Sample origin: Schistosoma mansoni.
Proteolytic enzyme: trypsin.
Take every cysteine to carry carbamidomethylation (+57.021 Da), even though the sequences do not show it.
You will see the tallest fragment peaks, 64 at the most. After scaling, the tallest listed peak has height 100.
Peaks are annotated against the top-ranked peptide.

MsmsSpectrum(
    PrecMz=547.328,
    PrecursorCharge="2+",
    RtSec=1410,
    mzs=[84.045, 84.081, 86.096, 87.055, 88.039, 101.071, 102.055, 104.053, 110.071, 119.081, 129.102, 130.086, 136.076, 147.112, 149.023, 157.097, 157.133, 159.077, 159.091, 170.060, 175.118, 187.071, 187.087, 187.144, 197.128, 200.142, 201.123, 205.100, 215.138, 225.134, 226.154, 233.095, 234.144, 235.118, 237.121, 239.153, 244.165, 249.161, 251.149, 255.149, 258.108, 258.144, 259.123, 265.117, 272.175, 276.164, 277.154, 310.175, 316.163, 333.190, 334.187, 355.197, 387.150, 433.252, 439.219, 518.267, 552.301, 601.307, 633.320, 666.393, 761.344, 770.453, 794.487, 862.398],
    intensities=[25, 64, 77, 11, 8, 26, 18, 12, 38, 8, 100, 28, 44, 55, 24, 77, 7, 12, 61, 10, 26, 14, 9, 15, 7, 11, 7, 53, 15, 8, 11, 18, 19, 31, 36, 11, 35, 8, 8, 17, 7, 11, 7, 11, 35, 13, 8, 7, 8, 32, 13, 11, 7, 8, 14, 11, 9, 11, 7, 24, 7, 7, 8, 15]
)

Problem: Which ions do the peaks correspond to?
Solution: 147.112 is y1 | 234.144 is y2 | 666.393 is y6 | 794.487 is y7 | 129.102 is y1-H2O | 130.086 is y1-NH3 | 276.164 is y5-H2O 2+ | 272.175 is a2 | 334.187 is int PHV | 433.252 is int PHVV | 84.081 is immonium K-NH3 | 86.096 is immonium L/I | 110.071 is immonium H | 159.091 is immonium W

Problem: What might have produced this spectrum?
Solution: WIKPHVVSK
Chance of being right: 99%

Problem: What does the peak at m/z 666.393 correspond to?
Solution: m/z: 666.393 | Ion: y6 | Description: the last 6 residues (PHVVSK), charge 1+